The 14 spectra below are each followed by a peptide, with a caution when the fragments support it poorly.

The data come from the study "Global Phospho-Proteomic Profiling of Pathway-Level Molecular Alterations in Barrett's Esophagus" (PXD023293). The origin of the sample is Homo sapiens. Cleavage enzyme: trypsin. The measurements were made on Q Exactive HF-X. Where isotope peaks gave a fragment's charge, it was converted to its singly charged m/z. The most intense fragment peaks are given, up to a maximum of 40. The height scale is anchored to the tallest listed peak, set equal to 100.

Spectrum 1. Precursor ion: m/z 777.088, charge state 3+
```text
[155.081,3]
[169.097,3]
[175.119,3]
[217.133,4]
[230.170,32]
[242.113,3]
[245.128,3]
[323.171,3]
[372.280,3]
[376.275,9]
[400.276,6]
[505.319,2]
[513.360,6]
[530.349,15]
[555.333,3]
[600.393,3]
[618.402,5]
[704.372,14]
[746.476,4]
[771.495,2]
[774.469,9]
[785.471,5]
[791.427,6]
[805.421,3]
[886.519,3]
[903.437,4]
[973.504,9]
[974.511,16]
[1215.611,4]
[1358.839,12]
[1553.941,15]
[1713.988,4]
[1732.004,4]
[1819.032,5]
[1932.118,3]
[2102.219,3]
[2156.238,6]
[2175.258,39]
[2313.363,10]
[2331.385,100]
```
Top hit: TAK(tmt)PFPGSVNQPATPFSPTR - strong
Peak annotations: 155.08 -> b2-18, 175.12 -> y1, 230.17 -> cleaved tag, 530.35 -> b3, 704.37 -> y6, 746.48 -> a5, 774.47 -> b5, 805.42 -> y7, 973.50 -> y9, 1215.61 -> y11

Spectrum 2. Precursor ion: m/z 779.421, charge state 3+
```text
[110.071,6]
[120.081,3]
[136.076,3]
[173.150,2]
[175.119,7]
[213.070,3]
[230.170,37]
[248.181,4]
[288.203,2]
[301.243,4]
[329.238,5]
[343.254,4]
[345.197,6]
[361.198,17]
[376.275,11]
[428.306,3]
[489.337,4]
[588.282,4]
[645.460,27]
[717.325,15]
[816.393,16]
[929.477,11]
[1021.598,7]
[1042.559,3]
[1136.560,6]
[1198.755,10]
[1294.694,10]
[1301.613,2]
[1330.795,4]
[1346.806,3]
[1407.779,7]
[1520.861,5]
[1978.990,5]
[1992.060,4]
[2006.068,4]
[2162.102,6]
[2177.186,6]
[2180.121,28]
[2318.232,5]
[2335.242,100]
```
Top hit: (tmt)-DGGEEVLISGEFNDLRK(tmt) - very strong
Cleavage: one end was not made by the enzyme
Peak annotations: 120.08 -> imm F, 230.17 -> cleaved tag, 345.20 -> b1, 376.28 -> y1, 588.28 -> b4, 645.46 -> y3, 717.33 -> b5, 816.39 -> b6, 929.48 -> b7, 1021.60 -> y6, 1042.56 -> b8, 1294.69 -> y9, 1407.78 -> y10, 1520.86 -> y11, 1992.06 -> y16

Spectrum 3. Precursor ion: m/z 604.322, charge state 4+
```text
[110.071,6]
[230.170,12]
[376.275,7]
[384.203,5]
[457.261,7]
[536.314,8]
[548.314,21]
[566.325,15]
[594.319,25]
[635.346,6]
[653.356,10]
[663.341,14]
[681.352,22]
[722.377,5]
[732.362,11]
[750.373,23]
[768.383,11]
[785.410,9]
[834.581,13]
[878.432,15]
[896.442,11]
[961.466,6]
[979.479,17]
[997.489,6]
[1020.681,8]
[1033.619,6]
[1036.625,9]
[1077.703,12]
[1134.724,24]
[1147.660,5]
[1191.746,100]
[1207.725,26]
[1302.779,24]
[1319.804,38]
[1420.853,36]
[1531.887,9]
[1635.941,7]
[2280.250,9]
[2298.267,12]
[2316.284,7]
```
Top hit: (tmt)-ASS(ph)HSSQTQGGGSVTK(tmt)K(tmt) - weak; or (tmt)-AS(ph)SHSSQTQGGGSVTK(tmt)K(tmt) - weak; or (tmt)-ASSHS(ph)SQTQGGGSVTK(tmt)K(tmt) - very weak
The peaks do not settle the modification site.
Peak annotations (best match): 110.07 -> imm H, 230.17 -> cleaved tag, 376.28 -> y1, 457.26 -> b3-98, 594.32 -> b4-98, 681.35 -> b5-98, 768.38 -> b6-98, 834.58 -> y3, 896.44 -> b7-98, 997.49 -> b8-98, 1020.68 -> y5, 1077.70 -> y6, 1134.72 -> y7, 1191.75 -> y8, 1302.78 -> y9-17, 1319.80 -> y9, 1420.85 -> y10, 1531.89 -> y11-17, 1635.94 -> y12

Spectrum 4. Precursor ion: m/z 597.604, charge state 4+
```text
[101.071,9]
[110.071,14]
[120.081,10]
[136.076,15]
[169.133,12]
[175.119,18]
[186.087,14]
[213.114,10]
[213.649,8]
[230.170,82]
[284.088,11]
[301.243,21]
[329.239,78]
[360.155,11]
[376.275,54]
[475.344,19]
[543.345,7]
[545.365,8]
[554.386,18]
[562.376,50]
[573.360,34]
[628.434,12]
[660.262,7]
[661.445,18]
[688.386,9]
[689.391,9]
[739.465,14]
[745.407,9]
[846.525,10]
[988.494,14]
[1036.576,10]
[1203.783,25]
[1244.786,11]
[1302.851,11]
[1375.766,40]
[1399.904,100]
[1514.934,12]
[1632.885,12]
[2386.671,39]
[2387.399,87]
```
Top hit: (tmt)-VPFN(deam)GQDPVK(tmt)GQVSVK(tmt) - very strong
Peak annotations: 101.07 -> imm Q, 120.08 -> imm F, 186.09 -> internal-GQ, 230.17 -> cleaved tag, 301.24 -> a1, 329.24 -> b1, 360.16 -> internal-PFN(deam), 376.28 -> y1, 475.34 -> y2, 543.35 -> internal-K(tmt)GQ, 545.37 -> a3, 554.39 -> internal-PVK(tmt), 562.38 -> y3, 573.36 -> b3, 660.26 -> internal-PFN(deam)GQD, 661.45 -> y4, 688.39 -> b4, 739.47 -> internal-PVK(tmt)GQ, 745.41 -> b5, 846.53 -> y6, 988.49 -> b7, 1203.78 -> y7, 1302.85 -> y8, 1399.90 -> y9, 1514.93 -> y10, 2387.40 -> precursor

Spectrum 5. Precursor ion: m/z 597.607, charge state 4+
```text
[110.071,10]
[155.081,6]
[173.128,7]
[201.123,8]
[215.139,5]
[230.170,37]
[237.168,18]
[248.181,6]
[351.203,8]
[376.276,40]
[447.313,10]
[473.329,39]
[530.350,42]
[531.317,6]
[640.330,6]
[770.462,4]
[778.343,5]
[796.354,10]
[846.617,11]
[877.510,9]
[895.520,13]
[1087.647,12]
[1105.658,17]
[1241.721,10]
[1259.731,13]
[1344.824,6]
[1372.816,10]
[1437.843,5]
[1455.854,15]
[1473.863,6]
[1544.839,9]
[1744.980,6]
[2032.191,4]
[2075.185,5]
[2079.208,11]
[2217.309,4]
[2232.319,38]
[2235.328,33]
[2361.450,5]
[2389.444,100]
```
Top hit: EIGTHK(tmt)PLPGITVGDIGPK(tmt) - very strong
Peak annotations: 110.07 -> imm H, 155.08 -> internal-PG, 173.13 -> internal-TV-28, 201.12 -> internal-TV, 215.14 -> a2, 230.17 -> cleaved tag, 237.17 -> y2^2+, 376.28 -> y1, 473.33 -> y2, 530.35 -> y3, 877.51 -> b6-18, 895.52 -> b6, 1087.65 -> b8-18, 1105.66 -> b8, 1241.72 -> b10-18, 1259.73 -> b10, 1344.82 -> a11, 1372.82 -> b11, 1455.85 -> b12-18, 1473.86 -> b12, 1744.98 -> b15

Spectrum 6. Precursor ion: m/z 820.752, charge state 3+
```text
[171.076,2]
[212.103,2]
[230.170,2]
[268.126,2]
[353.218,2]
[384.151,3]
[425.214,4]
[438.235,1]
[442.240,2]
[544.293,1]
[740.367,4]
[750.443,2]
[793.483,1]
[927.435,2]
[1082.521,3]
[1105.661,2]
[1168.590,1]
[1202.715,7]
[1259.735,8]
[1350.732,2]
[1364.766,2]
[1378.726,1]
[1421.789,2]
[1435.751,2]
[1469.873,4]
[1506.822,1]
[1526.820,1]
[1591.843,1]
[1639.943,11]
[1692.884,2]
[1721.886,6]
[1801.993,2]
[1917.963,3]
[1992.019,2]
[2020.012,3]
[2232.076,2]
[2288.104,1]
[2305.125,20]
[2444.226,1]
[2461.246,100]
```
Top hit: (tmt)-GQEGRP(ox)GAP(ox)GPIGVGEP(ox)GQP(ox)GPR - very weak
Peak annotations: 230.17 -> cleaved tag, 425.21 -> y4-17, 442.24 -> y4, 544.29 -> b3, 740.37 -> y7, 1082.52 -> y11, 1168.59 -> b10, 1350.73 -> a12, 1378.73 -> b12, 1435.75 -> b13, 1591.84 -> b15

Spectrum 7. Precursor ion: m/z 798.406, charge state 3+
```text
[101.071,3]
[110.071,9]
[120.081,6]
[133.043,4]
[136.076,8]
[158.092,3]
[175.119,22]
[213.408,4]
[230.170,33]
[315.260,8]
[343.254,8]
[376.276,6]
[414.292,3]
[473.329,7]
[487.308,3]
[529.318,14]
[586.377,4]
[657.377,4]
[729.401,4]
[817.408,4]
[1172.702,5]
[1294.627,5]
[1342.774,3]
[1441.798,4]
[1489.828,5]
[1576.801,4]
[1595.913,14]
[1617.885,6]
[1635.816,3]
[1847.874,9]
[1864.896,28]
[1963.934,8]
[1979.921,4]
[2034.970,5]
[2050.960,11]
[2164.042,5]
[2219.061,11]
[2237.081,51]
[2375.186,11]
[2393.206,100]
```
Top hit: no confident match

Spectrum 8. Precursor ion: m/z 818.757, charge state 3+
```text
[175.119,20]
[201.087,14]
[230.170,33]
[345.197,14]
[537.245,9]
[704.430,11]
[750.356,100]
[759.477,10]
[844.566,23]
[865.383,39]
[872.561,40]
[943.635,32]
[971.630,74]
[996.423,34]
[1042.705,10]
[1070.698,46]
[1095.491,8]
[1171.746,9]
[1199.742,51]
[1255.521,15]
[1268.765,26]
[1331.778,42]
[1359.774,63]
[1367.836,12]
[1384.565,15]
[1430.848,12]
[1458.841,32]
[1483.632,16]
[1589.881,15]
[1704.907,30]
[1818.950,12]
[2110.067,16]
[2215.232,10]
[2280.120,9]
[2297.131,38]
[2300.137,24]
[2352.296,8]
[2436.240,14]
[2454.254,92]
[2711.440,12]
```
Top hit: (tmt)-DGK(tmt)LVVEC(cam)VMN(deam)NVTC(cam)TR - very strong
Peak annotations: 175.12 -> y1, 230.17 -> cleaved tag, 345.20 -> b1, 537.25 -> y4, 750.36 -> y6, 759.48 -> b3, 844.57 -> a4, 865.38 -> y7, 872.56 -> b4, 943.64 -> a5, 971.63 -> b5, 996.42 -> y8, 1042.71 -> a6, 1070.70 -> b6, 1095.49 -> y9, 1171.75 -> a7, 1199.74 -> b7, 1255.52 -> y10, 1331.78 -> a8, 1359.77 -> b8, 1384.57 -> y11, 1430.85 -> a9, 1458.84 -> b9, 1483.63 -> y12, 1589.88 -> b10, 1704.91 -> b11, 1818.95 -> b12, 2110.07 -> y16, 2454.25 -> precursor

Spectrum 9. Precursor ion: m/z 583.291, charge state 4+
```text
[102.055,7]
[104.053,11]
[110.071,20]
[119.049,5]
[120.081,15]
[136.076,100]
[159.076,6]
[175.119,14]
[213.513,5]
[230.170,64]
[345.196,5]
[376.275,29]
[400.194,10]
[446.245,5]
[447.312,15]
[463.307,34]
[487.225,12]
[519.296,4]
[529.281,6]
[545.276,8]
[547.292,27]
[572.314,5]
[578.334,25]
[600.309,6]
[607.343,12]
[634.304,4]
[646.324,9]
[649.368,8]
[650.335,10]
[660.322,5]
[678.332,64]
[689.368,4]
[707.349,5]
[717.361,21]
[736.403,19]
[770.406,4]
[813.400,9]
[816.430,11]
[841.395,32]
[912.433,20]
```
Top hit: RQDSLESMK(tmt)FGDSNTVMR - moderate
Peak annotations: 102.06 -> imm E, 104.05 -> imm M, 120.08 -> imm F, 175.12 -> y1, 230.17 -> cleaved tag, 400.19 -> b3, 487.23 -> b4, 572.31 -> a5, 600.31 -> b5, 707.35 -> y6

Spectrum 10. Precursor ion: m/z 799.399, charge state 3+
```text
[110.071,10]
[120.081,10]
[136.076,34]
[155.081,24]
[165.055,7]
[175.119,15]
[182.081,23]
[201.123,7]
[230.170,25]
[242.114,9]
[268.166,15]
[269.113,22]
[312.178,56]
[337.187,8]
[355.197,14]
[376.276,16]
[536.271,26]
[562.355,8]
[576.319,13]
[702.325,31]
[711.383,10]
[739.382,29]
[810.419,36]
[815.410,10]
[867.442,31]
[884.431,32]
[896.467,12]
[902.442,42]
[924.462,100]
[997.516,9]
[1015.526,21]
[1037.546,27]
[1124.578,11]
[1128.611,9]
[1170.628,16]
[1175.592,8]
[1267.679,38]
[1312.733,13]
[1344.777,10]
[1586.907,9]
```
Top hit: (tmt)-TTSGYAGGLSSAYGGLTSPGLSY - strong
Cleavage: one end was not made by the enzyme
Peak annotations: 136.08 -> imm Y, 155.08 -> internal-PG, 182.08 -> y1, 201.12 -> internal-LS, 230.17 -> cleaved tag, 242.11 -> internal-SPG, 268.17 -> internal-PGL, 269.11 -> y2, 355.20 -> internal-SPGL, 536.27 -> y5, 576.32 -> b4, 711.38 -> a5, 739.38 -> b5, 810.42 -> b6, 867.44 -> b7, 896.47 -> a8, 924.46 -> b8, 1037.55 -> b9, 1124.58 -> b10

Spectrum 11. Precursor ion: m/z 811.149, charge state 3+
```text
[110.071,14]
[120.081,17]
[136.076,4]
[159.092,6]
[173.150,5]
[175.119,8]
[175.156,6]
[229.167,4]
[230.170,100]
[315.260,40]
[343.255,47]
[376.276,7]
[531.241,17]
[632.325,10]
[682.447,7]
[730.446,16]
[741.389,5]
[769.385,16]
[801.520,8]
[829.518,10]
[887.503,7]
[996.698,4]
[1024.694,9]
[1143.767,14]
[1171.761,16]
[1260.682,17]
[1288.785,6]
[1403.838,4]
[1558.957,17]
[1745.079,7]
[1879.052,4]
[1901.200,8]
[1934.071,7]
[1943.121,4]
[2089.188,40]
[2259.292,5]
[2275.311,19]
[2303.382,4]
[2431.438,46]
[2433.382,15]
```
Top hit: (tmt)-IPLNK(tmt)FPGFAK(tmt)PGTEQ - moderate
Peak annotations: 120.08 -> imm F, 230.17 -> cleaved tag, 315.26 -> a1, 343.26 -> b1, 531.24 -> y5, 682.45 -> internal-PLNK(tmt), 730.45 -> internal-PGFAK(tmt), 829.52 -> internal-PLNK(tmt)F, 996.70 -> a5, 1024.69 -> b5, 1143.77 -> a6, 1171.76 -> b6, 1260.68 -> y10, 1879.05 -> y13, 1901.20 -> b11, 2089.19 -> y15, 2431.44 -> precursor

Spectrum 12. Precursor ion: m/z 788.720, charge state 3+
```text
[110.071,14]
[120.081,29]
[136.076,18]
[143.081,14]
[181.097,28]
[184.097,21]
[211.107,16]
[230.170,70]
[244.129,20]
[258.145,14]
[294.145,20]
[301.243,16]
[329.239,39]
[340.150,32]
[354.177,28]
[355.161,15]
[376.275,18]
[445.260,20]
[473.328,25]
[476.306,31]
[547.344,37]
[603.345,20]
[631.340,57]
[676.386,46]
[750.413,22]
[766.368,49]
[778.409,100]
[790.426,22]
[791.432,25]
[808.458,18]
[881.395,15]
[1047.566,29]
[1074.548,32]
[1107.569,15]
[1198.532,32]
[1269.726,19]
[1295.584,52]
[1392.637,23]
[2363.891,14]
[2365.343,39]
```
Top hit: (tmt)-QSWFPPPPPGYN(deam)ASSSTGTR - strong
Peak annotations: 120.08 -> imm F, 136.08 -> imm Y, 230.17 -> cleaved tag, 445.26 -> b2, 603.35 -> a3, 631.34 -> b3, 750.41 -> a4, 766.37 -> y8, 778.41 -> b4, 881.40 -> y9, 1198.53 -> y12, 1295.58 -> y13, 1392.64 -> y14

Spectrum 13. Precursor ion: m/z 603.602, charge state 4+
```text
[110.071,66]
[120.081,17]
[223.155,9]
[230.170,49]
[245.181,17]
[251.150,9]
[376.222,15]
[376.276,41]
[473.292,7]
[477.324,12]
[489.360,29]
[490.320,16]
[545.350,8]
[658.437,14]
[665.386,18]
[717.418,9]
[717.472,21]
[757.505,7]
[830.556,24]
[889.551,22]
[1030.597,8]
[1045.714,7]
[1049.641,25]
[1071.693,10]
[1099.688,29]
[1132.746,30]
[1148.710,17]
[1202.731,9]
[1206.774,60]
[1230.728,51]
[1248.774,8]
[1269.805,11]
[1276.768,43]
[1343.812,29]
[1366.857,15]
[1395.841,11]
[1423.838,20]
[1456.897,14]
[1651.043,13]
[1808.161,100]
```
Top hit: (tmt)-SFIDK(tmt)VQFLEQQNK(tmt) - strong
Cleavage: one end was not made by the enzyme
Peak annotations: 120.08 -> imm F, 230.17 -> cleaved tag, 376.28 -> y1, 473.29 -> y2-17, 490.32 -> y2, 1049.64 -> b5, 1148.71 -> b6, 1248.77 -> a7, 1276.77 -> b7, 1395.84 -> a8, 1423.84 -> b8

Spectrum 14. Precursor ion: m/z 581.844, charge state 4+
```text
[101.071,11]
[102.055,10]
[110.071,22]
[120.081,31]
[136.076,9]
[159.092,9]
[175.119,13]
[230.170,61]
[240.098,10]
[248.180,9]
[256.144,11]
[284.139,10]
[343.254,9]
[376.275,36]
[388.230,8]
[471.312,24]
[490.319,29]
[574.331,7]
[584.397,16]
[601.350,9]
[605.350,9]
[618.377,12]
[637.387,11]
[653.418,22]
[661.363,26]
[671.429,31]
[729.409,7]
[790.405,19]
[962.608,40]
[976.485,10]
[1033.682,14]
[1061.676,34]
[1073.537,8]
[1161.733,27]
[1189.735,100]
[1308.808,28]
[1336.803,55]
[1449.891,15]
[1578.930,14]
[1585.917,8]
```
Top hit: (tmt)-FIDK(tmt)VQFLEQQNK(tmt) - very strong
Cleavage: one end was not made by the enzyme
Peak annotations: 101.07 -> imm Q, 102.06 -> imm E, 120.08 -> imm F, 230.17 -> cleaved tag, 376.28 -> y1, 490.32 -> b2, 601.35 -> y3-17, 605.35 -> b3, 618.38 -> y3, 729.41 -> y4-17, 962.61 -> b4, 1033.68 -> a5, 1061.68 -> b5, 1161.73 -> a6, 1189.74 -> b6, 1308.81 -> a7, 1336.80 -> b7, 1449.89 -> b8, 1578.93 -> b9